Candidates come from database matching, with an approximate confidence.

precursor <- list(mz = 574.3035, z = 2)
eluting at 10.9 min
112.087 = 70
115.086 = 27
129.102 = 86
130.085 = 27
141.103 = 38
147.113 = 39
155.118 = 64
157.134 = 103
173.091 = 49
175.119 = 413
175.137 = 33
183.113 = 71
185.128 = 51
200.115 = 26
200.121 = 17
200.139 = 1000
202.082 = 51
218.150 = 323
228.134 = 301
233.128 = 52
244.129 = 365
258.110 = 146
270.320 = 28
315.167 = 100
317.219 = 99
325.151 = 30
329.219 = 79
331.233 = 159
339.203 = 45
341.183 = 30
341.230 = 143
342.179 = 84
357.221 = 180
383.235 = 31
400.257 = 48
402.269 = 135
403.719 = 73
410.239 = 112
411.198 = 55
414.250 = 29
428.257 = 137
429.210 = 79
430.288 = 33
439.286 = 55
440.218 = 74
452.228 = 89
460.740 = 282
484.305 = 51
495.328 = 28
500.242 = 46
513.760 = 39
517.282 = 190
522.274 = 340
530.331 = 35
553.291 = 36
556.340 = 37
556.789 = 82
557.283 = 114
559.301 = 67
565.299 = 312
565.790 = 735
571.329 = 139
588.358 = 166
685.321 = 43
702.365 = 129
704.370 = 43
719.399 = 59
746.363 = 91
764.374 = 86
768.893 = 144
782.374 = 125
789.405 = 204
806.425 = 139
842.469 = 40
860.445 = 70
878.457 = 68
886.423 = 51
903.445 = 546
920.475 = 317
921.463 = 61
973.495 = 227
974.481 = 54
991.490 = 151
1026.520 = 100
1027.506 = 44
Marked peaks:
mz,ion
200.139,a2
565.790,prec-NH3²⁺
903.445,y8-NH3
175.119,y1
920.475,y8
565.299,prec-H2O²⁺
228.134,b2
460.740,y8²⁺
973.495,b9
789.405,y7-NH3
517.282,y9²⁺
588.358,y5
571.329,y5-NH3
806.425,y7
702.365,y6-NH3
315.167,int(INS)
452.228,y8-NH3²⁺
342.179,b3
429.210,b4
403.719,y7²⁺
112.087,R-NH3 immonium
719.399,y6
411.198,b4-H2O
202.082,int(NS)
430.288,y3
325.151,b3-NH3
Putative IDs:
1. NINSMSAVRR [50%]
2. NLNSMSAVRR [50%]
The sequence fits with Ile and with Leu.
Precursor neutral mass: 1146.592 Da

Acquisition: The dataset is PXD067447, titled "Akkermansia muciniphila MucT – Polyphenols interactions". The material is from Akkermansia muciniphila ATCC BAA-835. The sample: strain: MucT (ATCC BAA-835); material: cells; medium: basal medium; treatment: vehicle control; time: 12 h. Peptides were produced with trypsin as the protease. Instrument: Orbitrap Exploris 480 (fragmentation by HCD).